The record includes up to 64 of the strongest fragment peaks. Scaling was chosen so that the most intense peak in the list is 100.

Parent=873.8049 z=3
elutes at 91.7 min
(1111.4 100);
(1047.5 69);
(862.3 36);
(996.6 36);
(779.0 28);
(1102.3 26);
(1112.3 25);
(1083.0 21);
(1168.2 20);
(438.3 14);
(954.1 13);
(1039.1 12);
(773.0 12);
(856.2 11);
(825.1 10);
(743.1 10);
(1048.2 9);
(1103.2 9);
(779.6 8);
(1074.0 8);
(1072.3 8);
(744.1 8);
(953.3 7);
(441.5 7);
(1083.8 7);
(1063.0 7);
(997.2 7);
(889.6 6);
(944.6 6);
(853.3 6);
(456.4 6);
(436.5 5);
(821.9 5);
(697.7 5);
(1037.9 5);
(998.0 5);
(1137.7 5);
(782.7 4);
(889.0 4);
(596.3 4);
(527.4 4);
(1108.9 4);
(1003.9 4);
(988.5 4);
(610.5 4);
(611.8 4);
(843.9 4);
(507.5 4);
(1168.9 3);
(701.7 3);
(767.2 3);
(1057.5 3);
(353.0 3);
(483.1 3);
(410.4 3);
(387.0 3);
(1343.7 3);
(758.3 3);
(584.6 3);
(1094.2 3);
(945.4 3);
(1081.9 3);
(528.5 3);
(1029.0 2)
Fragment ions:
* 825.1 = y15++
* 889.0 = y16++ +Q
* 996.6 = y18++ +SQ
* 1047.5 = y19++ +T
* 1083.0 = y20++ +A
* 1111.4 = y21++ +G
* 779.0 = y22+++ +I
* 456.4 = b5
* 527.4 = b6 +A
* 1102.3 = y21-H2O++
* 438.3 = b5-H2O
Candidate: EGVIGATSQQYPLMMAALGIEAIKK
Certainty: 99%
Other contenders: none found
Modifications: none
Share of listed intensity explained: 47%
Bonds covered: 7 of 24
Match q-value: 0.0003
Precursor neutral mass: 2618.393 Da

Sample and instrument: Sample conditions: material: root nodule bacteroids. Cleaved with trypsin. Instrument = LTQ Orbitrap; fragmentation = CID. Expect fragment mass errors of up to 0.5 m/z.